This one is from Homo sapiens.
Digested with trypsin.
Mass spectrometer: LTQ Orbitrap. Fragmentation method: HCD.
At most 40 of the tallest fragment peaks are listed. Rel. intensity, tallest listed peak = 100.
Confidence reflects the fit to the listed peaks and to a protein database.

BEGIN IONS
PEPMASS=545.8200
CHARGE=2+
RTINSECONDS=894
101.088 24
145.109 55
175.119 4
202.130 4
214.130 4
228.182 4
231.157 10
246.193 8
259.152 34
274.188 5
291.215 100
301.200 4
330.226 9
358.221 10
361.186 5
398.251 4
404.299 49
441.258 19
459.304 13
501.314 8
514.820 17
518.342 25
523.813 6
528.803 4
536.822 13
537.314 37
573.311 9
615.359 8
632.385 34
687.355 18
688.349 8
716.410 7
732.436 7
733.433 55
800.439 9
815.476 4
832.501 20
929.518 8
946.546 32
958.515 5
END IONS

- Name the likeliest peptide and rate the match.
  [iTRAQ4plex]-NVTNNLK[iTRAQ4plex]
Match confidence: 0.90
Alternative assignments: nothing close

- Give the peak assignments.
  145.109 = intact tag, 231.157 = a1, 259.152 = b1, 274.188 = y1-NH3, 291.215 = y1, 330.226 = a2, 358.221 = b2, 404.299 = y2, 441.258 = b3-H2O, 501.314 = y3-NH3, 518.342 = y3, 536.822 = precursor-H2O(2+), 537.314 = precursor-NH3(2+), 573.311 = b4, 615.359 = y4-NH3, 632.385 = y4, 687.355 = b5, 716.410 = y5-NH3, 733.433 = y5, 800.439 = b6, 815.476 = y6-NH3, 832.501 = y6

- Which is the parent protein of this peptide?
  Tropomyosin alpha-3 chain (TPM3, P06753), residues 200 to 206 (shared; other genes: 1).

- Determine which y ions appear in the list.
  y1, y2, y3, y4, y5 and y6.

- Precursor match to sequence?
  Error -12.0 ppm vs. calculated m/z 545.8266.

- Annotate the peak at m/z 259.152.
  At m/z 259.152 the ion is b1, which denotes the first residue (N), charge 1+.